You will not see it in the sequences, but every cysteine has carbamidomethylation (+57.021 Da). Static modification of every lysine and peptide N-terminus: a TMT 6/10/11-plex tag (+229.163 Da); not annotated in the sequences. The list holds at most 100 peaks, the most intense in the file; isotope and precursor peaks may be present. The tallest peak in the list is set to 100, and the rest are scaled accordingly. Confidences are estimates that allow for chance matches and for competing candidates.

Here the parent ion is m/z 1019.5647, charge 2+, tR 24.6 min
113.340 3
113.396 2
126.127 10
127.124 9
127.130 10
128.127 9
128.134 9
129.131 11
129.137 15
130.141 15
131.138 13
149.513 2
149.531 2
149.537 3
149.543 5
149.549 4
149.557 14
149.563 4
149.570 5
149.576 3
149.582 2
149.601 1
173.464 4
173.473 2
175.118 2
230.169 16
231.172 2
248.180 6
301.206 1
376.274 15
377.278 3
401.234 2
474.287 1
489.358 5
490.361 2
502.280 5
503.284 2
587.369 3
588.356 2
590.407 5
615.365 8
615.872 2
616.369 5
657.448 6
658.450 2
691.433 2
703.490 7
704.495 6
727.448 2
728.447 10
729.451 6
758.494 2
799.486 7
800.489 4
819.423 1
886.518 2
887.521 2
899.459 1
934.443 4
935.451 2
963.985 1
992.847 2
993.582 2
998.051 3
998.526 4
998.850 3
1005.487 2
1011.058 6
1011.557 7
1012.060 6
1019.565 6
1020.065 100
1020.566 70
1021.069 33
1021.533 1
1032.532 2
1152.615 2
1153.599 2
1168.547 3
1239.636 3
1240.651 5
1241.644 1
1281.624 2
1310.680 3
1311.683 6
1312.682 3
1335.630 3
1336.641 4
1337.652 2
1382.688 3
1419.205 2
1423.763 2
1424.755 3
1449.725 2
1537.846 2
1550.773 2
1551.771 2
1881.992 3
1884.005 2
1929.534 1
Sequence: GNTLLASCSSDLTIK
Certainty: almost certain, 99%
Mods: only the fixed ones; Elemental formula: C81[13C]8H154N20[15N]2O29S; Calculated monoisotopic mass: 2037.1182 Da; Bonds covered: 10 of 14; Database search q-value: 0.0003; Source protein: Nuclear distribution protein PAC1 (PAC1, G0S3A8); Protein positions: 169-183; Taxon: Chaetomium thermophilum
Explained peaks:
| m/z | ion |
|---|---|
| 126.127 | reporter |
| 127.124 | reporter |
| 127.130 | reporter |
| 128.127 | reporter |
| 128.134 | reporter |
| 129.131 | reporter |
| 129.137 | reporter |
| 130.141 | reporter |
| 131.138 | reporter |
| 230.169 | whole tag |
| 231.172 | whole tag isotope |
| 376.274 | y1 |
| 377.278 | y1 isotope |
| 401.234 | b2 |
| 474.287 | a3 |
| 489.358 | y2 |
| 490.361 | y2 isotope |
| 502.280 | b3 |
| 503.284 | b3 isotope |
| 587.369 | a4 |
| 590.407 | y3 |
| 615.365 | b4 |
| 616.369 | b4 isotope |
| 703.490 | y4 |
| 704.495 | y4 isotope |
| 728.447 | b5 |
| 729.451 | b5 isotope |
| 799.486 | b6 |
| 800.489 | b6 isotope |
| 886.518 | b7 |
| 887.521 | b7 isotope |
| 1011.058 | precursor-NH3²⁺ |
| 1011.557 | precursor-NH3²⁺ isotope |
| 1012.060 | precursor-NH3²⁺ 2nd isotope |
| 1019.565 | precursor²⁺ |
| 1152.615 | y8 |
| 1239.636 | y9 |
| 1310.680 | y10 |
| 1335.630 | b11 |
| 1336.641 | b11 isotope |
| 1337.652 | b11 2nd isotope |
| 1423.763 | y11 |
| 1424.755 | y11 isotope |

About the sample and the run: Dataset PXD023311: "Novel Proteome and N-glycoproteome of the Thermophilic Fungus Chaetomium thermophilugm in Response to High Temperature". Source species: Thermochaetoides thermophila. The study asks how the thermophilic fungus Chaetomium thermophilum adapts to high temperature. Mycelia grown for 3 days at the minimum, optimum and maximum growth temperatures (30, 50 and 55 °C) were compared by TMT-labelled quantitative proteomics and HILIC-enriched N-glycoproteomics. Sample conditions: strain: CGMCC 3.17990; material: mycelium; medium: CCM medium; time: 3 days growth; temperature: 30, 50 and 55 °C mixed in one TMT set; fraction: 11. The peptides result from digestion with trypsin. MS instrument: Q Exactive Plus | fragmentation: HCD.